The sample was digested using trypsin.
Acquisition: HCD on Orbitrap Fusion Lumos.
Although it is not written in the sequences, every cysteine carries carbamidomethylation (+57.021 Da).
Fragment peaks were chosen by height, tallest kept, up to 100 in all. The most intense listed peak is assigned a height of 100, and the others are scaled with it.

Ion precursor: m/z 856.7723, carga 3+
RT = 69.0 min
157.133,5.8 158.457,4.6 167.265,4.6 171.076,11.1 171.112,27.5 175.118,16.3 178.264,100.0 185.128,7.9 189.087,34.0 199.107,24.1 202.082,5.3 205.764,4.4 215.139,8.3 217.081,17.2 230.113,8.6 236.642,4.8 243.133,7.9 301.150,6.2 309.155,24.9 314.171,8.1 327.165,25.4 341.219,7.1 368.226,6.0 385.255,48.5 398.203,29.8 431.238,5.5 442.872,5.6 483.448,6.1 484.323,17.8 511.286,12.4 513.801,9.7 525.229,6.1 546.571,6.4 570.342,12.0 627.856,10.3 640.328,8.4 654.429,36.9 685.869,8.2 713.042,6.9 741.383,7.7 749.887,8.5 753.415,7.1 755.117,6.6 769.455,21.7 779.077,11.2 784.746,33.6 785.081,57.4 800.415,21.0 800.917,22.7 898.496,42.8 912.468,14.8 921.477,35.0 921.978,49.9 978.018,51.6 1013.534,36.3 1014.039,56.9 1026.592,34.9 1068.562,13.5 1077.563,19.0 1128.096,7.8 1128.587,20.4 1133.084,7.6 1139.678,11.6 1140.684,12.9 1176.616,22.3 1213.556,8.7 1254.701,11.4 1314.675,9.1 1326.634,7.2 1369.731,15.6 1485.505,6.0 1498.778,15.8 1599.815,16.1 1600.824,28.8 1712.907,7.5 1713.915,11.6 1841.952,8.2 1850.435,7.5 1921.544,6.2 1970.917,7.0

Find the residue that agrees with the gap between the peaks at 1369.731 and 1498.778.
The difference is 129.047, which corresponds to glutamate (E), residue mass 129.043.

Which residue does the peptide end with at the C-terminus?
R = arginine.

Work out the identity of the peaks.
{"157.133": "internal AL-CO", "171.112": "internal GI", "175.118": "y1", "185.128": "internal AL", "189.087": "a2", "199.107": "internal PT", "215.139": "internal LT", "217.081": "b2", "230.113": "internal TQ", "243.133": "internal LE", "301.150": "internal TQA", "309.155": "internal PTQ-H2O", "314.171": "internal ALE", "327.165": "internal PTQ", "368.226": "y3-NH3", "385.255": "y3", "398.203": "internal PTQA", "484.323": "y4", "511.286": "internal PTQAL", "513.801": "y9++", "525.229": "b5-H2O", "570.342": "y10++", "627.856": "y11++", "640.328": "internal PTQALE", "654.429": "y6", "741.383": "y13-NH3++", "749.887": "y13++", "769.455": "y7", "784.746": "y21+++", "785.081": "y21+++ isotope", "800.415": "y14++", "800.917": "y14++ isotope", "898.496": "y8", "912.468": "y16-H2O++", "921.477": "y16++", "921.978": "y16++ isotope", "978.018": "y17++", "1013.534": "y18++", "1014.039": "y18++ isotope", "1026.592": "y9", "1068.562": "y19-H2O++", "1077.563": "y19++", "1128.096": "y20++", "1139.678": "y10", "1140.684": "y10 isotope", "1176.616": "y21++", "1254.701": "y11", "1369.731": "y12", "1498.778": "y13", "1599.815": "y14", "1600.824": "y14 isotope", "1712.907": "y15", "1713.915": "y15 isotope", "1841.952": "y16"}

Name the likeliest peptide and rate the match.
SEPTQALELTEDDIKEDGIVPLR, probability 0.99